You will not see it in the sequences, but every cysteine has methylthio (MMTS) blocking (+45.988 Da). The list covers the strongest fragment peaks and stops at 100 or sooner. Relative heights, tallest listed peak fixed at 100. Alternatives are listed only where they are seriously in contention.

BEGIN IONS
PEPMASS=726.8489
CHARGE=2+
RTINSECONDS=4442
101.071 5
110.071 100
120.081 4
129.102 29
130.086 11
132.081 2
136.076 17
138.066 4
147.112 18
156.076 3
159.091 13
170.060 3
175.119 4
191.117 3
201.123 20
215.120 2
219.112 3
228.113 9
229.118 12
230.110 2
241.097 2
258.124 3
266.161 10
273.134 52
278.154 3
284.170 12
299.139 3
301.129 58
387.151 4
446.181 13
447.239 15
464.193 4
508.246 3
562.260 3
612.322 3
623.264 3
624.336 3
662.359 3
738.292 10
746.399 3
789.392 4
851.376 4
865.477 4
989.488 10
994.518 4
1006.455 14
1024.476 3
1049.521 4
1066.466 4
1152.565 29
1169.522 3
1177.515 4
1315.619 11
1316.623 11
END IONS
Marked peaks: y1 +K 147.112; y2 +H 284.170; y3 +Y 447.239; y4 +D 562.260; y6 +NI 789.392; y8 +SL 989.488; y9 +Y 1152.565; y10 +Y 1315.619; b2 +HY 301.129; b3 +Y 464.193; b8 1006.455; b9 +Y 1169.522; y1-H2O 129.102; y1-NH3 130.086; y2-H2O 266.161; b3-H2O 446.181; a2 273.134; SL internal 201.123; ID internal 229.118; imm(H) 110.071; imm(Y) 136.076; y10 M+1 1316.623
Assignment: HYYSLNIDYHK, probability 99%
Modifications: none
Formula: C68H93N17O19
Calculated mass: 1451.6834 Da
Bonds covered: 8 of 10
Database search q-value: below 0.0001
Protein match: Ubiquitin carboxyl-terminal hydrolase RPN11 (RPN11, P43588)
Protein positions: 195-205
Protein's organism: Saccharomyces cerevisiae
Neutral mass: 1451.683 Da
Residues the ladder does not order: S4-L5, N6-I7

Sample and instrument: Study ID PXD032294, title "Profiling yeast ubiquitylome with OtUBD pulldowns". Sample from Saccharomyces cerevisiae. Digestion: trypsin. MS instrument: Q Exactive.